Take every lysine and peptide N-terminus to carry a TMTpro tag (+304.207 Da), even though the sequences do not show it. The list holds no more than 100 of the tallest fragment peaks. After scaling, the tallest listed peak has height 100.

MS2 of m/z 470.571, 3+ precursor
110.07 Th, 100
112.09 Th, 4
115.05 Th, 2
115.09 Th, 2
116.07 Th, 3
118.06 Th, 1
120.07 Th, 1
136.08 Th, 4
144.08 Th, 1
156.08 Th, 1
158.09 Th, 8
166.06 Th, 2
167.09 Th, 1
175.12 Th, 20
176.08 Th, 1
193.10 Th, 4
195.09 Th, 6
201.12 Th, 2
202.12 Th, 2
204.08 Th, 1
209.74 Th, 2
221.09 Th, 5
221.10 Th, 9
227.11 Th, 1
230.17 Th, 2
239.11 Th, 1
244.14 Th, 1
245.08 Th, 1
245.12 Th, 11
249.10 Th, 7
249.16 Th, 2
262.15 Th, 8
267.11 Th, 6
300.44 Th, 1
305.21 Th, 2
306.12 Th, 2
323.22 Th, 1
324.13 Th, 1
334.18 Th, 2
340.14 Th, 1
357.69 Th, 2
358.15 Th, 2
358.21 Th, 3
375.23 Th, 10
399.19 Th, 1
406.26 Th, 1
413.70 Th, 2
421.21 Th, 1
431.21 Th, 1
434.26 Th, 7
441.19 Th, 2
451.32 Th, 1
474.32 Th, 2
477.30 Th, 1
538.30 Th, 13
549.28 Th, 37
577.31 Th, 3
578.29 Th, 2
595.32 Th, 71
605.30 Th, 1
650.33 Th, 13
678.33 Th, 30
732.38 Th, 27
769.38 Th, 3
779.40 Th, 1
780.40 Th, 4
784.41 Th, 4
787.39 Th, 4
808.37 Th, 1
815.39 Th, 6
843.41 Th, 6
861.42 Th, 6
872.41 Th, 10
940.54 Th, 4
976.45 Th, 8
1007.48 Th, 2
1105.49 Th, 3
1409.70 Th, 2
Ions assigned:
y1+	175.12
y2+	262.15
y3+	375.23
y4+	538.30
y5+	595.32
y6+	732.38
y7+	861.42
y7++	431.21
y8+	976.45
b1+	434.26
b2+	549.28
b3+	678.33
b4+	815.39
b5+	872.41
y1-NH3+	158.09
y2-H2O+	244.14
y2-NH3+	245.12
y3-NH3+	358.21
y5-H2O+	577.31
y5-NH3+	578.29
y6-H2O++	357.69
y7-H2O+	843.41
b4-H2O++	399.19
a1+	406.26
a3+	650.33
a4+	787.39
parent+	1409.70
int HG-CO	167.09
int GY-CO	193.10
int HG	195.09
int IS	201.12
int GY	221.09
int EH-CO	239.11
int DE	245.08
int EH-H2O	249.10
int EH	267.11
int EHG-H2O	306.12
int EHG	324.13
int GYI	334.18
int HGY	358.15
int GYIS	421.21
Imm-H	110.07
Imm-R-NH3	112.09
Imm-Y	136.08
tag ion	305.21
Best candidate: Q[Deamidated]DEHGYISR (almost certain, 99%)
Calculated monoisotopic mass: 1408.6907 Da | Intensity explained: 87% | Bonds covered: 8 of 8 | Protein match: Heat shock protein beta-1 (HSPB1, P04792) | Residues: 128-136 | Species: Homo sapiens | Measured neutral mass: 1408.691 Da

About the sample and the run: Sample species: Homo sapiens. Digest: trypsin. What were the spectra measured on? Q Exactive HF-X. The software merged each recognised isotope cluster into one peak at charge 1.